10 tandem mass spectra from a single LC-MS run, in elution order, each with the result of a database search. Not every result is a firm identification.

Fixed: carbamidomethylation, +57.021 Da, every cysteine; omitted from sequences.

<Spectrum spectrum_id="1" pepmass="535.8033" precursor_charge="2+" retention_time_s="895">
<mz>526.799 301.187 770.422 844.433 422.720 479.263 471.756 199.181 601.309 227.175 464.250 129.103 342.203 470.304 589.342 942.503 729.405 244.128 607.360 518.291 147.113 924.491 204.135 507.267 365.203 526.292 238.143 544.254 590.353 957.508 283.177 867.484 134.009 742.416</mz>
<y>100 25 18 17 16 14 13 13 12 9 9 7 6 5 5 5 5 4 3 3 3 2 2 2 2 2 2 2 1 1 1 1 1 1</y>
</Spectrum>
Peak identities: 129.103 (y1-H2O) | 147.113 (y1) | 199.181 (a2) | 204.135 (y2) | 227.175 (b2) | 244.128 (int. DK) | 283.177 (y3-H2O) | 301.187 (y3) | 342.203 (b3) | 365.203 (y6++) | 422.720 (y7++) | 464.250 (y4) | 470.304 (b4) | 479.263 (y8++) | 526.799 (prec-H2O++) | 544.254 (int. DKHY) | 589.342 (b5-H2O) | 601.309 (y5) | 607.360 (b5) | 729.405 (y6) | 770.422 (b6) | 844.433 (y7) | 867.484 (b7) | 924.491 (b8) | 957.508 (y8)
Top candidate: LLDKHYPGK [confident]

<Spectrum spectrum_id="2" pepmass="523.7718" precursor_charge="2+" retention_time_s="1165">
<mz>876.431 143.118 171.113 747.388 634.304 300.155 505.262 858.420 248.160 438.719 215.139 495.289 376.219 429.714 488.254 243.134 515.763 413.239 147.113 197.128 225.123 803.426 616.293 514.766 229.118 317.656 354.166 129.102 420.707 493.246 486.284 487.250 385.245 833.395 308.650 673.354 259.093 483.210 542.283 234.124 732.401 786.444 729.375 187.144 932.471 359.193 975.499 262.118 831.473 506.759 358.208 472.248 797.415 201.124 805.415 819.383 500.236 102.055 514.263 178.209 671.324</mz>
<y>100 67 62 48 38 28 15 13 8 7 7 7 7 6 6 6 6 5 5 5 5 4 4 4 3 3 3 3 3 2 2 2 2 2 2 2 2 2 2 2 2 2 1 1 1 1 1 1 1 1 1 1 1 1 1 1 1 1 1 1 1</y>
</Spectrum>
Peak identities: 102.055 (imm. E) | 129.102 (y1-H2O) | 143.118 (a2) | 147.113 (y1) | 171.113 (b2) | 201.124 (int. VE-CO) | 215.139 (int. EI-CO) | 225.123 (int. EI-H2O) | 229.118 (int. VE) | 243.134 (int. EI) | 248.160 (y2) | 259.093 (int. EE) | 300.155 (b3) | 308.650 (y5-H2O++) | 317.656 (y5++) | 358.208 (y3-H2O) | 359.193 (y3-NH3) | 376.219 (y3) | 385.245 (a4) | 413.239 (b4) | 429.714 (y7-H2O++) | 438.719 (y7++) | 487.250 (y4-H2O) | 488.254 (y8++) | 500.236 (int. IEEQ) | 505.262 (y4) | 514.766 (prec-H2O++) | 542.283 (b5) | 616.293 (y5-H2O) | 634.304 (y5) | 671.324 (b6) | 729.375 (y6-H2O) | 747.388 (y6) | 858.420 (y7-H2O) | 876.431 (y7) | 975.499 (y8)
Top candidate: AVEIEEQTK [confident]

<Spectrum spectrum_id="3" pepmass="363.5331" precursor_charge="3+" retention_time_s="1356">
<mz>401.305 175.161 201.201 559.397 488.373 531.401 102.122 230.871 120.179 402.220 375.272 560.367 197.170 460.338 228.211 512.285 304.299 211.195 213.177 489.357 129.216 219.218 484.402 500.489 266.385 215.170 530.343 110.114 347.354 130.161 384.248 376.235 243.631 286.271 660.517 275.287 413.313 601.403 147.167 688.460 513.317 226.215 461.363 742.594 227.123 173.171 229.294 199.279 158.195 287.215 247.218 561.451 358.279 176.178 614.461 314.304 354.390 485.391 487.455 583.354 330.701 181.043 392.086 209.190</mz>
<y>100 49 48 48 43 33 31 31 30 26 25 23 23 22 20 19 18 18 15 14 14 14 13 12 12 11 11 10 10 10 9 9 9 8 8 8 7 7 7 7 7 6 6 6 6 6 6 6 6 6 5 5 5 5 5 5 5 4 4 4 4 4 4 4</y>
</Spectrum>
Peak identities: no ion series assigned
Top candidate: ARFLAEPER [possible]

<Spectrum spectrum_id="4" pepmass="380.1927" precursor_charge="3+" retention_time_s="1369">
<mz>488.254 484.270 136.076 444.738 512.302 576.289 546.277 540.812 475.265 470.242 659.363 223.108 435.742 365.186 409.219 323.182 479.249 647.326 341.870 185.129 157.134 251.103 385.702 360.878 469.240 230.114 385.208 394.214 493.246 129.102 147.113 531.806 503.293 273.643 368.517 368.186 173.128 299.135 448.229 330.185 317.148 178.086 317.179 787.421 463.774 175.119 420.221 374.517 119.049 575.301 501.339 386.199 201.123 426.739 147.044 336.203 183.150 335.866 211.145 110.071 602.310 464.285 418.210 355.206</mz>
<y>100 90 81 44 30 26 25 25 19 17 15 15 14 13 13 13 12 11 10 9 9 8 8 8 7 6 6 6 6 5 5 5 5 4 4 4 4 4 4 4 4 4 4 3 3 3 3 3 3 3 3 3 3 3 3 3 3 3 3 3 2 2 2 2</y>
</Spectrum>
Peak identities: 110.071 (imm. H) | 136.076 (imm. Y) | 175.119 (y1) | 223.108 (a2) | 230.114 (int. TQ) | 251.103 (b2) | 273.643 (y4++) | 299.135 (int. STQ-H2O) | 317.148 (int. STQ) | 330.185 (y5++) | 374.517 (prec-NH3+++) | 385.208 (y6-H2O++) | 385.702 (y6-NH3++) | 394.214 (y6++) | 409.219 (y3) | 444.738 (y7++) | 479.249 (y8-H2O++) | 488.254 (y8++) | 546.277 (y4) | 659.363 (y5) | 787.421 (y6)
Top candidate: YSTQIHSFR [confident]

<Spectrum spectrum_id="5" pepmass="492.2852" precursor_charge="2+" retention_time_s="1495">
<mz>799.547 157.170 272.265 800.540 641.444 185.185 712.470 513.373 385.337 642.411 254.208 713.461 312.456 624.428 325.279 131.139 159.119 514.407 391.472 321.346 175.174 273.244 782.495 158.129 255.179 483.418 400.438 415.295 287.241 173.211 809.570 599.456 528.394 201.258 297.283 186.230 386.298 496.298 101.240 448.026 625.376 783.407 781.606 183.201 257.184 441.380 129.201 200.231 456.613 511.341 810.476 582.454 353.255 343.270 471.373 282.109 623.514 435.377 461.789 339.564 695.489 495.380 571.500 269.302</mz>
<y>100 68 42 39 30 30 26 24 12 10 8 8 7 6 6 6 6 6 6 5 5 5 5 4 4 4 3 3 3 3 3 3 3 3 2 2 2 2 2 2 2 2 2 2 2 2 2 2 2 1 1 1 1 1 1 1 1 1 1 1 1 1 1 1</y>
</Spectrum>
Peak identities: no ion series assigned
Top candidate: ALSAQQIPR [possible]

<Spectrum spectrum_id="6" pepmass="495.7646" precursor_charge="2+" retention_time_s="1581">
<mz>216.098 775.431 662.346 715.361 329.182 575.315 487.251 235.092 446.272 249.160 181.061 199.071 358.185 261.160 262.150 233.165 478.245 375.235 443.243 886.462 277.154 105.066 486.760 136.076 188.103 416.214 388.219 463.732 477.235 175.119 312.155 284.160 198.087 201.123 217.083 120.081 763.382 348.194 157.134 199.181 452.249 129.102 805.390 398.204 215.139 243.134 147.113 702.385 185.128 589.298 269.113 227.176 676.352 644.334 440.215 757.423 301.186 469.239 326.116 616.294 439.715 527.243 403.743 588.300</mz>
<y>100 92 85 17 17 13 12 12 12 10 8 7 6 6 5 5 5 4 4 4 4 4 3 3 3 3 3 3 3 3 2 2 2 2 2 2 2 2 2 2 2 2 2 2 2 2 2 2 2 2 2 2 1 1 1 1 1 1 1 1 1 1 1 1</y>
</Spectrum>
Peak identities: 157.134 (int. AL-CO) | 175.119 (y1) | 185.128 (int. AL) | 188.103 (a2) | 198.087 (b2-H2O) | 199.071 (b2-NH3) | 201.123 (int. IS) | 216.098 (b2) | 217.083 (int. SE) | 262.150 (y2) | 301.186 (a3) | 312.155 (b3-NH3) | 329.182 (b3) | 375.235 (y3) | 388.219 (y7++) | 398.204 (b4-H2O) | 416.214 (b4) | 443.243 (y8-H2O++) | 446.272 (y4) | 452.249 (y8++) | 486.760 (prec-H2O++) | 487.251 (prec-NH3++) | 527.243 (b5-H2O) | 575.315 (y5) | 588.300 (a6) | 616.294 (b6) | 644.334 (y6-H2O) | 662.346 (y6) | 757.423 (y7-H2O) | 775.431 (y7) | 886.462 (y8-NH3)
Top candidate: SQISEALSR [confident]

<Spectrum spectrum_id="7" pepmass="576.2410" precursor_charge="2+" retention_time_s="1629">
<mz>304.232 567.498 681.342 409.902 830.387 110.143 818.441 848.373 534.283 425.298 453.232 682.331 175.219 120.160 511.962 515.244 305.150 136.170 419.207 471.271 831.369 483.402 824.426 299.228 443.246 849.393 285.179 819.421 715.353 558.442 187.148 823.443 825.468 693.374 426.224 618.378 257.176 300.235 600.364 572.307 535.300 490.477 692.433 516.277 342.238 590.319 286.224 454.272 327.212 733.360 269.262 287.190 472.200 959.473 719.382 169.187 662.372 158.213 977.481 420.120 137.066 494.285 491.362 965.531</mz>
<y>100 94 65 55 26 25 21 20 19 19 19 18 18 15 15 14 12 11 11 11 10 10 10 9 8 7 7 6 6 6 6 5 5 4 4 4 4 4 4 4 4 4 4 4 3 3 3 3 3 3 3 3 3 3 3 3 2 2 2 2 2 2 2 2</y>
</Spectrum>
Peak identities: no ion series assigned
Top candidate: EGFHFDDER [possible]

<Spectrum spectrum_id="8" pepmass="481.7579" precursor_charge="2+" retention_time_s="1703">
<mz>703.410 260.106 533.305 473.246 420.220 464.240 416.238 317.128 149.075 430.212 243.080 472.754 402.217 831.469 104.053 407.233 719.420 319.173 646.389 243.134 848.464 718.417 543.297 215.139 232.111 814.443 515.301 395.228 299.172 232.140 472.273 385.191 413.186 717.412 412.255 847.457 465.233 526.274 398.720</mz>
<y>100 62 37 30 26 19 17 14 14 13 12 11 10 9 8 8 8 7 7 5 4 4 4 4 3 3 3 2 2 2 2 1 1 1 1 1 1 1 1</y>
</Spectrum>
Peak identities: 104.053 (imm. M) | 215.139 (int. LT) | 232.111 (a2) | 232.140 (y2) | 243.080 (b2-NH3) | 260.106 (b2) | 299.172 (int. QGL) | 317.128 (b3) | 319.173 (y3) | 402.217 (a4) | 407.233 (y8-H2O++) | 412.255 (int. QGLL) | 413.186 (b4-NH3) | 416.238 (y8++) | 420.220 (y4) | 430.212 (b4) | 472.754 (prec-H2O++) | 473.246 (prec-NH3++) | 515.301 (a5) | 526.274 (b5-NH3) | 533.305 (y5) | 543.297 (b5) | 646.389 (y6) | 703.410 (y7) | 814.443 (y8-NH3) | 831.469 (y8)
Top candidate: MQGLLTSGR [confident]

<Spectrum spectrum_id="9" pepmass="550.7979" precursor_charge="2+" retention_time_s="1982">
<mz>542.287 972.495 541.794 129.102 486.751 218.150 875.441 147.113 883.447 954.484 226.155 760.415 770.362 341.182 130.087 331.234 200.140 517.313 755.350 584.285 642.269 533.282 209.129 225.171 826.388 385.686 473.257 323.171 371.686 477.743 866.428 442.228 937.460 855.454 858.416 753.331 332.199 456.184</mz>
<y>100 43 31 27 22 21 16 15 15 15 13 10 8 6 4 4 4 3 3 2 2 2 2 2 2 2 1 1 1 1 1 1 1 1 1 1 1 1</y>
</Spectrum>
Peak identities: 129.102 (y1-H2O) | 130.087 (y1-NH3) | 147.113 (y1) | 200.140 (y2-H2O) | 209.129 (b2-NH3) | 218.150 (y2) | 226.155 (b2) | 323.171 (b3-H2O) | 331.234 (y3) | 341.182 (b3) | 385.686 (b6++) | 442.228 (b7++) | 456.184 (int. PDGW) | 477.743 (b8++) | 486.751 (y8++) | 517.313 (y4) | 541.794 (prec-H2O++) | 542.287 (prec-NH3++) | 584.285 (b5) | 642.269 (int. PDGWW) | 753.331 (b6-NH3) | 755.350 (int. PDGWWI) | 760.415 (y6) | 770.362 (b6) | 855.454 (a7) | 858.416 (y7-NH3) | 866.428 (b7-NH3) | 875.441 (y7) | 883.447 (b7) | 937.460 (b8-NH3) | 954.484 (b8) | 972.495 (y8)
Top candidate: KPDGWWIAK [confident]

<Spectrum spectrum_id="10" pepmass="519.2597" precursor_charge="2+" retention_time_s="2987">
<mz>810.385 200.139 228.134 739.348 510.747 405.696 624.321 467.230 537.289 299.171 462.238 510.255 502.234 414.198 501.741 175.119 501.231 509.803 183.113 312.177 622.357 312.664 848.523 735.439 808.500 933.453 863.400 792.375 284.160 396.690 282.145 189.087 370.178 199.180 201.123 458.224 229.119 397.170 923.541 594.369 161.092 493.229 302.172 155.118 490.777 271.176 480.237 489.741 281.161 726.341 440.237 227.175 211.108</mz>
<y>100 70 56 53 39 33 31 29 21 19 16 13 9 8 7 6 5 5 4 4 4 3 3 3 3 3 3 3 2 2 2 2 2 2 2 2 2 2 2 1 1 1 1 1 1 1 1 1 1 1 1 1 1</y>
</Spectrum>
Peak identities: 175.119 (y1) | 200.139 (a2) | 211.108 (b2-NH3) | 228.134 (b2) | 271.176 (a3) | 281.161 (b3-H2O) | 282.145 (b3-NH3) | 299.171 (b3) | 312.177 (y2) | 312.664 (y5++) | 370.178 (y6++) | 396.690 (y7-H2O++) | 397.170 (b4-NH3) | 405.696 (y7++) | 414.198 (b4) | 440.237 (y3) | 462.238 (y8++) | 501.231 (b5) | 510.255 (prec-H2O++) | 510.747 (prec-NH3++) | 537.289 (y4) | 624.321 (y5) | 726.341 (b7) | 739.348 (y6) | 792.375 (y7-H2O) | 810.385 (y7) | 863.400 (b8)
Top candidate: NLADSPQHR [confident]

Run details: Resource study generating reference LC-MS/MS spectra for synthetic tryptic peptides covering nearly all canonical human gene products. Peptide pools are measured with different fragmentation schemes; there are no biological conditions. Acquired with HCD fragmentation. Source: synthetic peptides.